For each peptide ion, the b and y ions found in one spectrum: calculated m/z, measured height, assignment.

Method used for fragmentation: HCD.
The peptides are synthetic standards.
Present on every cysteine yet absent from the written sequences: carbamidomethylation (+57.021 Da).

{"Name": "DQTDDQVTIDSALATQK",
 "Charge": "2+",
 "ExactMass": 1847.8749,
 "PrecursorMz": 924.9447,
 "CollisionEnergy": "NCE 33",
 "mz": [147.11,244.09,275.17,345.14,376.22,447.26,460.17,560.34,575.19,631.38,703.25,718.41,802.32,833.44,903.37,946.52,1047.57,1146.64,1274.70,1389.72,1504.75,1605.80],
 "intensity": [11,75,9,16,36,38,21,19,11,12,10,26,9,42,2,28,100,33,8,9,9,7],
 "label": ["y1","b2","y2","b3","y3","y4","b4","y5","b5","y6","b6","y7","b7","y8","b8","y9","y10","y11","y12","y13","y14","y15"]}

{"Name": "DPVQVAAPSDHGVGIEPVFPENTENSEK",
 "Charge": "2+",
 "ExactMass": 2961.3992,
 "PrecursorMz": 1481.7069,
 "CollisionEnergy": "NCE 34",
 "mz": [213.09,312.16,440.21,477.23,539.28,610.32,681.36,707.32,821.36,1047.46,1194.53,1390.65],
 "intensity": [18,33,47,36,42,42,17,19,23,100,30,36],
 "label": ["b2","b3","b4","y4","b5","b6","b7","y6","y7","y9","y10","y12"]}

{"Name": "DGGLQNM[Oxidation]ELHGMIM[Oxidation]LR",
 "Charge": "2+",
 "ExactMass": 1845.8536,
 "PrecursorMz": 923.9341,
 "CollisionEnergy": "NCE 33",
 "mz": [175.12,230.08,343.16,435.24,631.81,736.38,873.44,986.53,1111.48,1115.57,1262.61],
 "intensity": [100,63,26,15,15,83,60,27,17,21,20],
 "label": ["y1","b3","b4","y3","y10^2+","y6","y7","y8","b10","y9","y10"]}

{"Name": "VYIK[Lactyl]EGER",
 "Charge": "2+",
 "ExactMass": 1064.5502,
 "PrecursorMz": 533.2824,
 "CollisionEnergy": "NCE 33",
 "mz": [175.12,263.14,345.67,361.18,376.22,402.22,483.75,490.23,690.34,803.43,966.49],
 "intensity": [64,34,4,18,3,8,3,28,68,100,20],
 "label": ["y1","b2","y5^2+","y3","b3","y6^2+","y7^2+","y4","y5","y6","y7"]}

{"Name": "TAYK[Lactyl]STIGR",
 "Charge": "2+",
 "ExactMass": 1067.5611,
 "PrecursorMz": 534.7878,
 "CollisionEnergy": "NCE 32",
 "mz": [173.09,175.12,232.14,336.16,345.22,367.21,446.27,448.75,484.26,533.30,536.27,724.35,733.42,896.48,967.52],
 "intensity": [33,7,14,4,6,6,14,29,1,100,3,1,53,59,6],
 "label": ["b2","y1","y2","b3","y3","y6^2+","y4","y7^2+","y8^2+","y5","b4","b6","y6","y7","y8"]}

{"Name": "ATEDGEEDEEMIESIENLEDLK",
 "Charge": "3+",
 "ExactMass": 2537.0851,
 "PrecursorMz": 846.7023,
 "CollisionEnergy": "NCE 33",
 "mz": [147.11,173.09,260.20,302.13,375.22,417.16,474.18,487.26,504.27,603.23,617.35,731.39,732.27,847.30,860.44,973.52,976.34,1060.55,1105.38,1189.59,1236.42,1302.68,1349.50,1433.72],
 "intensity": [29,10,42,4,34,10,13,3,38,14,25,52,12,11,100,38,16,96,68,76,37,22,8,8],
 "label": ["y1","b2","y2","b3","y3","b4","b5","y8^2+","y4","b6","y5","y6","b7","b8","y7","y8","b9","y9","b10","y10","b11","y11","b12","y12"]}

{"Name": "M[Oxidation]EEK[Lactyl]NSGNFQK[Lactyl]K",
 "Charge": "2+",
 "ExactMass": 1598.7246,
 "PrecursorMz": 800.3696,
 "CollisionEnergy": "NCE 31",
 "mz": [147.11,277.09,347.23,406.13,475.29,606.24,622.36,662.33,720.29,736.40,793.42,864.34,880.45,994.50,1194.61,1323.65,1452.70],
 "intensity": [50,77,70,100,27,12,48,7,11,48,48,5,53,84,27,5,4],
 "label": ["y1","b2","y2","b3","y3","b4","y4","y10^2+","b5","y5","y6","b7","y7","y8","y9","y10","y11"]}

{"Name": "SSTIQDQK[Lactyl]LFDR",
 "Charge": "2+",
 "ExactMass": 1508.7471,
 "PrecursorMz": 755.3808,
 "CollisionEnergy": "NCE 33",
 "mz": [175.07,175.12,276.12,290.15,389.20,437.21,517.26,550.30,561.28,632.29,668.32,750.41,878.47,960.46,993.50,1073.55,1121.56,1234.64,1335.69],
 "intensity": [3,33,16,12,4,27,1,25,3,2,2,20,34,2,71,1,100,22,5],
 "label": ["b2","y1","b3","y2","b4","y3","b5","y4","y8^2+","b6","b11^2+","y5","y6","b8","y7","b9","y8","y9","y10"]}

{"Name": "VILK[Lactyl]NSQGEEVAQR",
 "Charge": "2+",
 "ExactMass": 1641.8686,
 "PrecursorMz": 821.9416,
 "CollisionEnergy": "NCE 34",
 "mz": [175.12,213.16,303.18,326.24,374.21,428.25,473.28,526.36,602.33,731.37,788.39,916.45,1003.48,1117.52,1317.64,1430.72],
 "intensity": [39,47,8,8,25,10,13,5,12,6,50,22,50,100,39,26],
 "label": ["y1","b2","y2","b3","y3","b7^2+","y4","b4","y5","y6","y7","y8","y9","y10","y11","y12"]}